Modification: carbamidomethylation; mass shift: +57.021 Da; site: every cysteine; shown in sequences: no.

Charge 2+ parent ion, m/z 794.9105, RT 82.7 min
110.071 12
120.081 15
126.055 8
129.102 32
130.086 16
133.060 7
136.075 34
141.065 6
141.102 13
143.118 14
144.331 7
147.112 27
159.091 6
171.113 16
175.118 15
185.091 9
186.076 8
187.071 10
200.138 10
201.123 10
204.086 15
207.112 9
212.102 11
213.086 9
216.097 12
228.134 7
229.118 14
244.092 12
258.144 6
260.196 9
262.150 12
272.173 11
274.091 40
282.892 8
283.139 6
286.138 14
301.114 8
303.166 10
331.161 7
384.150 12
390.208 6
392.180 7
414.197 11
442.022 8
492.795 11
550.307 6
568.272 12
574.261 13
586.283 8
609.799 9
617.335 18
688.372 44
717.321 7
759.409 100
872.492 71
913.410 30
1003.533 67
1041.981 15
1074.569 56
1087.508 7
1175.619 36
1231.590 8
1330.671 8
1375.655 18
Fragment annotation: 175.118 [y1] | 262.150 [y2] | 390.208 [y3] | 617.335 [y5] | 688.372 [y6] | 759.409 [y7] | 872.492 [y8] | 1003.533 [y9] | 1074.569 [y10] | 1175.619 [y11] | 171.113 [b2] | 286.138 [b3] | 414.197 [b4] | 586.283 [b6] | 717.321 [b7] | 568.272 [b6-H2O] | 143.118 [a2] | 258.144 [a3] | 200.138 [NL-CO internal] | 216.097 [QS internal] | 228.134 [NL internal] | 244.092 [DQ internal] | 301.114 [GDQ internal]
Matches:
1. LGDQTAMIAANLQSR, probability 99%
Formula: C65H113N21O23S
Theoretical neutral mass: 1587.8039 Da
Precursor error: +1.6 ppm
Intensity explained: 52%
Species: Sparus aurata
Measured neutral mass: 1587.806 Da
Order not fixed by the main ion series: L1-G2, N11-L12

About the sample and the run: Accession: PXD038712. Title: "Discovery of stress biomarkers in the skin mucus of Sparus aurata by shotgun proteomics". Organism of origin: Sparus aurata. Sample details: material: skin mucus; treatment: hypoxia. Proteolytic enzyme: trypsin. The instrument was Q Exactive.